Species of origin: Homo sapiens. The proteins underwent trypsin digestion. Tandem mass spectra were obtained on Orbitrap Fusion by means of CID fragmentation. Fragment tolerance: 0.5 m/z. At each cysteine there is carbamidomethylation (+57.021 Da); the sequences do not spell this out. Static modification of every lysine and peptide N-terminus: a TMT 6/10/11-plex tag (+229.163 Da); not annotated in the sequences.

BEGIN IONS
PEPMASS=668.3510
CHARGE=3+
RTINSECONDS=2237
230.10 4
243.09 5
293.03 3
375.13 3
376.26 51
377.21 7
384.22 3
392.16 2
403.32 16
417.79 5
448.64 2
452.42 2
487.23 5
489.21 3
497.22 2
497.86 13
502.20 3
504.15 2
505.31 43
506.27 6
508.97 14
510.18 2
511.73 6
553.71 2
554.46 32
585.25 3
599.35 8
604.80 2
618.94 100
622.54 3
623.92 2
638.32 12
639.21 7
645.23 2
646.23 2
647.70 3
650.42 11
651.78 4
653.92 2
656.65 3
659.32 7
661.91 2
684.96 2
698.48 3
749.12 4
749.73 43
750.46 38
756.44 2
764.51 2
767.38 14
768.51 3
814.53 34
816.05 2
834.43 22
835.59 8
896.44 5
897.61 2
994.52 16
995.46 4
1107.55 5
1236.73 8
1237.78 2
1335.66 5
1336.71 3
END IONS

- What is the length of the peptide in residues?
  Residues: 12.

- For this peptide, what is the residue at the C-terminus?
  That is lysine (K).

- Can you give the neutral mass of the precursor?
  2002.031 Da = 3 × (m/z − 1.00728).

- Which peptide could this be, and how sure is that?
  FTCPVCLEVYEK - very strong

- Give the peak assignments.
  376.26 y1+ | 384.22 y4++ | 487.23 y2-H2O+ | 497.86 b6++ | 505.31 y2+ | 506.27 y2+ isotope | 554.46 b7++ | 585.25 y7++ | 618.94 b8++ | 638.32 b3+ | 650.42 y3-H2O+ | 659.32 b9-H2O++ | 749.73 b10++ | 767.38 y4+ | 768.51 y4+ isotope | 814.53 b11++ | 834.43 b5+ | 835.59 b5+ isotope | 896.44 y5+ | 897.61 y5+ isotope | 994.52 b6+ | 995.46 b6+ isotope | 1107.55 b7+ | 1236.73 b8+ | 1237.78 b8+ isotope | 1335.66 b9+ | 1336.71 b9+ isotope